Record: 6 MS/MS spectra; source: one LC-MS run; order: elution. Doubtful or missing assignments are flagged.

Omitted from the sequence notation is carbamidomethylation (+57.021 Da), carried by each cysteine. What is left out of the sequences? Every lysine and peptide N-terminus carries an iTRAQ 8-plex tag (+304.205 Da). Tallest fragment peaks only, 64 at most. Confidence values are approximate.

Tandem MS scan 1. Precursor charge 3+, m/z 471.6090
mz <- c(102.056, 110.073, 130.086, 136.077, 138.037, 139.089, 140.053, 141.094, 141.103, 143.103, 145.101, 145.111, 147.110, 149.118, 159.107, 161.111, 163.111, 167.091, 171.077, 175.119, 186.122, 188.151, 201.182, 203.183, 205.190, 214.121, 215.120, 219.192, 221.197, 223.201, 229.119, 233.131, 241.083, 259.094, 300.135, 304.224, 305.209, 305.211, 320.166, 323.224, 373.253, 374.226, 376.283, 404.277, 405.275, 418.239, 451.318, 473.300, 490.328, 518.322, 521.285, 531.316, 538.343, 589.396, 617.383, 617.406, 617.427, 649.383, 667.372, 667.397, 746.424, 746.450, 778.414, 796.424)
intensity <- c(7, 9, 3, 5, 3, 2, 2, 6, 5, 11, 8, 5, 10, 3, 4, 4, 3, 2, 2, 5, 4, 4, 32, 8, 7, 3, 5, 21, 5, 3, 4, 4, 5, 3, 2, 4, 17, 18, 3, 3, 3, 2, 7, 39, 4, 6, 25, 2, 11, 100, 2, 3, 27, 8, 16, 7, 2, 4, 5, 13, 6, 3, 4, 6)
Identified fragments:
b2: 518.32
b1: 404.28
y2: 538.34
y1: 451.32
intact tag: 305.21
b3: 617.38
y3: 667.40
a2: 490.33
a3: 589.40
a1: 376.28
b4: 746.42
y4: 796.42
y3-H2O: 649.38
y4-H2O: 778.41
Best hit: VNVEESK [probable, 90%]
Formula: C47[13C]14H105N15[15N]2O20; Share of listed intensity explained: 51%; Observed mass: 1411.805 Da

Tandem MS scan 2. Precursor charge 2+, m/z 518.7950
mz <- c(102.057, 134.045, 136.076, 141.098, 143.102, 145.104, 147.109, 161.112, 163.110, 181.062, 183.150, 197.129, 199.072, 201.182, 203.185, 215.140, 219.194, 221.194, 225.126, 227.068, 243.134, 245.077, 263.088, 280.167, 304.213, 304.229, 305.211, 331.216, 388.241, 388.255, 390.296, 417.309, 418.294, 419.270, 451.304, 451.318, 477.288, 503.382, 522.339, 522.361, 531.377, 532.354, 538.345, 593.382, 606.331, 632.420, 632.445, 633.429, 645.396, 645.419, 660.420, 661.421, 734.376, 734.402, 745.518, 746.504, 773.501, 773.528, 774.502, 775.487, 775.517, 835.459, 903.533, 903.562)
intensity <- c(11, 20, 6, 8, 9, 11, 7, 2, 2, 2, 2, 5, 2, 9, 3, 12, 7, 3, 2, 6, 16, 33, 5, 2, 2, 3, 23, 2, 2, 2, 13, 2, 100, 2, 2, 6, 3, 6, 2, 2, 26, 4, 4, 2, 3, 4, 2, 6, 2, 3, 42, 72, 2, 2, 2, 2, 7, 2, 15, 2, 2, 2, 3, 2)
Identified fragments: -
Best hit: unknown
Observed mass: 1035.575 Da

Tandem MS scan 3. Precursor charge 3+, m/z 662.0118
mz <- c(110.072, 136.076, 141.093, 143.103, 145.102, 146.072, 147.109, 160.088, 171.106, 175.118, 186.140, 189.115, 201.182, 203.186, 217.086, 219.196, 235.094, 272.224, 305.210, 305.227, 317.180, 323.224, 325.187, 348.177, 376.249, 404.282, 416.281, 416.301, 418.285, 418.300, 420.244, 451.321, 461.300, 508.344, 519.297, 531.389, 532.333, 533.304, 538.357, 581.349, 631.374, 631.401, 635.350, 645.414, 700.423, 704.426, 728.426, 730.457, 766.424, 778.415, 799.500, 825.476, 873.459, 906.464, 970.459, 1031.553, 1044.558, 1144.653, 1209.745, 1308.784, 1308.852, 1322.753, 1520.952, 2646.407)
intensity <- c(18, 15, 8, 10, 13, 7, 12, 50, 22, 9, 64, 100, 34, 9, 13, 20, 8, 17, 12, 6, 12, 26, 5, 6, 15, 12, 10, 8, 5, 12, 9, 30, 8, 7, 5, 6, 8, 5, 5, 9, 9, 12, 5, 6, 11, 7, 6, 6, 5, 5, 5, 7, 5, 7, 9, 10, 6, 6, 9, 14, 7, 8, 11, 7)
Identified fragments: -
Best hit: unknown
Observed mass: 1983.014 Da

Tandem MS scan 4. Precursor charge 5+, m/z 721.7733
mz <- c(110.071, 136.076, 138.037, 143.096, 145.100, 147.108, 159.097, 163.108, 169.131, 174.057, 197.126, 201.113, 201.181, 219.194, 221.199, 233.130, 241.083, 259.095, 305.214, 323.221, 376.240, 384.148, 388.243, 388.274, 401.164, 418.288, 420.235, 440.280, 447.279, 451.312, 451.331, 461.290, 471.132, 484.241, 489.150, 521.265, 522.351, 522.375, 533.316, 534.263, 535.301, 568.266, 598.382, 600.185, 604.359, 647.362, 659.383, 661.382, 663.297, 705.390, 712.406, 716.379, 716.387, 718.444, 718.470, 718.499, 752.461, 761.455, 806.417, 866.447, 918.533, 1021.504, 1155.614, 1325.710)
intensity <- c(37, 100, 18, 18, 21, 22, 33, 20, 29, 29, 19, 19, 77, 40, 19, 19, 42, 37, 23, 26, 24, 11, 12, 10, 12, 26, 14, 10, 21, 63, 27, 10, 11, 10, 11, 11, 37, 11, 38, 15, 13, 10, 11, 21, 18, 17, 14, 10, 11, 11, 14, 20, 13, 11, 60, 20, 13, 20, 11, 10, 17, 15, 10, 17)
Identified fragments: -
Best hit: unidentified
Observed mass: 3603.830 Da

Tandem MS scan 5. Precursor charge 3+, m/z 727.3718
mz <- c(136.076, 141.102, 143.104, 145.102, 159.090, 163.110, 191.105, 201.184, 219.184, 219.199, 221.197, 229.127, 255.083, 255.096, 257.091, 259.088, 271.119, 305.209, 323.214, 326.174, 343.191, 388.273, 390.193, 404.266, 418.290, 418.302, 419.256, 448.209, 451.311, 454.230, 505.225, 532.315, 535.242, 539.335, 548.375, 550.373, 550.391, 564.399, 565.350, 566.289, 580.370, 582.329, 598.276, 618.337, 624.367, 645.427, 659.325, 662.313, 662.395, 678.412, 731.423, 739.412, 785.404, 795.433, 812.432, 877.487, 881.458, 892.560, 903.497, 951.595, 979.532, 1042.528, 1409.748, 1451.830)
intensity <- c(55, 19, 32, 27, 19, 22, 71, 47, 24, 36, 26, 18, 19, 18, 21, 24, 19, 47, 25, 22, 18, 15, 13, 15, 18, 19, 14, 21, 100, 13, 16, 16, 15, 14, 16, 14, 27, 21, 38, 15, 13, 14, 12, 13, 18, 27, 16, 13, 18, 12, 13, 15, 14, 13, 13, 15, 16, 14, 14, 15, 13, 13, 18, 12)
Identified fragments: -
Best hit: none found
Observed mass: 2179.094 Da

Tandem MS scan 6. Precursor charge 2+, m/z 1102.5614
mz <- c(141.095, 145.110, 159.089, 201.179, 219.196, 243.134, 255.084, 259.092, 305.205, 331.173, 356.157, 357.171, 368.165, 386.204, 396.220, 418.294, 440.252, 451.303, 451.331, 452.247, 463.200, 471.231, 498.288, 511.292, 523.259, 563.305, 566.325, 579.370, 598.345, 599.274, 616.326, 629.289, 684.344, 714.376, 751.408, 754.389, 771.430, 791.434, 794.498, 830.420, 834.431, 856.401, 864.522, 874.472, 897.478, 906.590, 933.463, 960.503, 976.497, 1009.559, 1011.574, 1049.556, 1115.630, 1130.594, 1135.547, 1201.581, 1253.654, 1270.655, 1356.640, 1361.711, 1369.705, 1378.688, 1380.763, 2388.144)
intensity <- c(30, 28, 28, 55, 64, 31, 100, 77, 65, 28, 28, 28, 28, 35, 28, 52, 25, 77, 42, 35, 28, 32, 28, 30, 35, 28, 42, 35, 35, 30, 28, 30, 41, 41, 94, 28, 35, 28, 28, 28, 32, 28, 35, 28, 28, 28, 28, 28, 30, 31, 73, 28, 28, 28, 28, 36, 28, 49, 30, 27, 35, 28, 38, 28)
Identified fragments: -
Best hit: unidentified
Observed mass: 2203.108 Da

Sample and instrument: Sample species: Arachis hypogaea. Sample details: run type: fraction series; material: shell; extract: high-pH reversed-phase peptide fraction; itraq channels: mixed treatment conditions. enzyme=trypsin. The measurements were made on TripleTOF 5600.